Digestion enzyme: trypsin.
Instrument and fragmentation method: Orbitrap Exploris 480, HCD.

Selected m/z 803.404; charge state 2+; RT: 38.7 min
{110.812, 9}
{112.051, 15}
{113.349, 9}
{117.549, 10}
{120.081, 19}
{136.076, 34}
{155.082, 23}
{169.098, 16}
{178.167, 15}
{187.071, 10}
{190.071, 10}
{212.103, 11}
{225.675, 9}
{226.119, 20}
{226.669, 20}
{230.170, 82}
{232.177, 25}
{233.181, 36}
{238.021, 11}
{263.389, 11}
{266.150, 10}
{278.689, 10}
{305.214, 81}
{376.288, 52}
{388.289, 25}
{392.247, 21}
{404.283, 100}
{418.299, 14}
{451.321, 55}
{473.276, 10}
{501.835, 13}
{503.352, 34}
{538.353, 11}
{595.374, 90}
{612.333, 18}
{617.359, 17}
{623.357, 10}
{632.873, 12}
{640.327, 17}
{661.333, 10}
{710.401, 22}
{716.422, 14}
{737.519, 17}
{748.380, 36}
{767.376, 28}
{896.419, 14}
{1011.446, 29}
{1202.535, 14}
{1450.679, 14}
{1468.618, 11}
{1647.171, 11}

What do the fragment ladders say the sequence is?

A precursor at m/z 803.404 with charge 2+ means a neutral mass of 1604.793 Da.

Beginning at water plus a proton (19.018), read the y ions from the C-terminus:
y1 451.321: +432.303 = K(+304.21)
y2 538.353: +87.032 = S
y3 595.374: +57.021 = G
y4 710.401: +115.027 = a mass that would fit D
y ion 1202.535: +492.134 = a stretch that the mass alone does not identify
End of the y ladder to MH+: 403.27 = V with the terminal +304.21

b series, reading in from the N-terminus, initial value a proton (1.007):
b1 404.283: +403.276 = V with the terminal +304.21
b2 503.352: +99.069 = V
b4 767.376: +264.024 = possibly C(+45.99) + D
b5 896.419: +129.043 = E
b6 1011.446: +115.027 = a mass that would fit D
Delta mass, final b ion to full peptide (MH+ minus water): 576.34 = a stretch that the mass alone does not identify

Together the steps give [+304.2071]-VV[gap 264.024]E[gap 115.027]GSK[+304.2071], with each open stretch written as its mass.

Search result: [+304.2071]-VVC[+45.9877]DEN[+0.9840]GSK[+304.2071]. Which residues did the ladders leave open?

- C[+45.9877]D: calculated 264.024, observed 264.024
- N[+0.9840]: calculated 115.027, observed 115.027
Calculated mass 1604.804 Da; observed 1604.793 Da.

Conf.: high, 99%
Ion assignments: 305.214 -> tag ion | 376.288 -> a1+ | 404.283 -> b1+ | 451.321 -> y1+ | 503.352 -> b2+ | 538.353 -> y2+ | 595.374 -> y3+ | 710.401 -> y4+ | 767.376 -> b4+ | 896.419 -> b5+ | 1011.446 -> b6+ | 1202.535 -> y8+